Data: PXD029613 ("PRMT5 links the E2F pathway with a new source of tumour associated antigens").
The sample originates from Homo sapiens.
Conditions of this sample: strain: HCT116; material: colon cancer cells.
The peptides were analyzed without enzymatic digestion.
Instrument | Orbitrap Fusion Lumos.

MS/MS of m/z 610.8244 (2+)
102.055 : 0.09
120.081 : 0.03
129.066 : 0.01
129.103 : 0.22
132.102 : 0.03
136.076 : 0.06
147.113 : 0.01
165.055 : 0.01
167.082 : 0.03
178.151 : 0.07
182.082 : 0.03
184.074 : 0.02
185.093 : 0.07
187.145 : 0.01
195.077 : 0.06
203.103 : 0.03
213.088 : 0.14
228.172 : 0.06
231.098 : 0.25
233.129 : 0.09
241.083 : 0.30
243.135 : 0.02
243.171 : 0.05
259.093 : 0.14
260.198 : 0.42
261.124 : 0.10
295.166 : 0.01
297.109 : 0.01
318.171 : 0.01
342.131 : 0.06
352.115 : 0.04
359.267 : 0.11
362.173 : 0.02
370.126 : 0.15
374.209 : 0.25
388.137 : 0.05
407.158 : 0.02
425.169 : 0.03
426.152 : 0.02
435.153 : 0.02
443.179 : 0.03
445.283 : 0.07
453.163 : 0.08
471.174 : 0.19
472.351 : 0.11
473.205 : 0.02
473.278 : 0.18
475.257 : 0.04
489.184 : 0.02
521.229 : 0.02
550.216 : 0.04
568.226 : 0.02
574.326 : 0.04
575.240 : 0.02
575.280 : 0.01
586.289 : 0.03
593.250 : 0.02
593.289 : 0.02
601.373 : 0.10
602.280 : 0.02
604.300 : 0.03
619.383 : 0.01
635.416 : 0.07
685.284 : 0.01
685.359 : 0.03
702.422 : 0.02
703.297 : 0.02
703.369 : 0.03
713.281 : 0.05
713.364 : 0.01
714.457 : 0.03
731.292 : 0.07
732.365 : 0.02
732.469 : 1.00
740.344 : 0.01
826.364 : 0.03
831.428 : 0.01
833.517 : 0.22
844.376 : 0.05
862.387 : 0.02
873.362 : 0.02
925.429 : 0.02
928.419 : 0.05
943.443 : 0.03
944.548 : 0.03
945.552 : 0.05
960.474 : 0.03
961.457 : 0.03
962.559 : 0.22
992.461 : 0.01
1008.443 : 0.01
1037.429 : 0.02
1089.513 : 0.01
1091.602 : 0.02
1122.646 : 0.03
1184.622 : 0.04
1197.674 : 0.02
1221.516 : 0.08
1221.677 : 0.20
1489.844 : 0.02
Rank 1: EEETPYLVKL
Assignment confidence: 50%
Other possibilities: EEETPYLVKI [50%]
Mass alone cannot separate the I and L versions.
Assignments (first sequence):
ion	m/z
y1	132.102
y2	260.198
y3	359.267
y4	472.351
y5	635.416
y6	732.469
y7	833.517
y8	962.559
y9	1091.602
b2	259.093
b3	388.137
b4	489.184
b7	862.387
b8	961.457
y2-NH3	243.171
y8-H2O	944.548
b2-H2O	241.083
b3-H2O	370.126
b4-H2O	471.174
b5-H2O	568.226
b6-H2O	731.292
b7-H2O	844.376
b8-H2O	943.443
a1	102.055
a2	231.098
internal VK	228.172
internal PY-CO	233.129
internal PY	261.124
internal TPY	362.173
internal PYL	374.209
internal PYLV	473.278
internal TPYL	475.257
internal PYLVK	601.373
imm Y	136.076